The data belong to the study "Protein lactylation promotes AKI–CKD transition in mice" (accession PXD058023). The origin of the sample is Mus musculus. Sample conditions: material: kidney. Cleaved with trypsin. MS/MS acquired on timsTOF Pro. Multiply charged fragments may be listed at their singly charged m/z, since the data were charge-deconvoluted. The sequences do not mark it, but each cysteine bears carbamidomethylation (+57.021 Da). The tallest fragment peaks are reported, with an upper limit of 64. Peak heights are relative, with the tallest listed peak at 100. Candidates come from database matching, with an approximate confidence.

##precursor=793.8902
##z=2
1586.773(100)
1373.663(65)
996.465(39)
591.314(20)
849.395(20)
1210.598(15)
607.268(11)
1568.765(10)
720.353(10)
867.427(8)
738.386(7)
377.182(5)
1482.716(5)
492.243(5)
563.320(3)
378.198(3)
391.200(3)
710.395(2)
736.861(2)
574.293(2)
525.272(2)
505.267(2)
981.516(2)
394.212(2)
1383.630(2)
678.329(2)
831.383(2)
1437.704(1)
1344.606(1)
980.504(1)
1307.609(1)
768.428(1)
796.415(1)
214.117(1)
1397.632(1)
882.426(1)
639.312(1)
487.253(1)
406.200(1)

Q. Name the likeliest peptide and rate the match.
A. NVYK(hib)FELDTSER
Certainty: strong

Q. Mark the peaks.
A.
391.200 → y3
492.243 → y4
607.268 → y5
720.353 → y6
849.395 → y7
996.465 → y8
1210.598 → y9
1373.663 → y10
736.861 → y11 2+
214.117 → b2
377.182 → b3
591.314 → b4
738.386 → b5
867.427 → b6
980.504 → b7
831.383 → y7-H2O
678.329 → y10-H2O 2+
574.293 → b4-NH3
563.320 → a4
1586.773 → prec
525.272 → internal YK(hib)F

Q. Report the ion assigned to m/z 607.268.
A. The m/z 607.268 peak is y5, meaning the last 5 residues (DTSER), charge 1+.

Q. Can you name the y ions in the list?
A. y3, y4, y5, y6, y7, y8, y9, y10 and y11.

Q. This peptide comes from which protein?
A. Dolichyl-diphosphooligosaccharide--protein glycosyltransferase subunit 2 (Rpn2, Q9DBG6), residues 457 to 468.

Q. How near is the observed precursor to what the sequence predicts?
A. The m/z should be 793.8885 in theory, so the error is +2.2 ppm.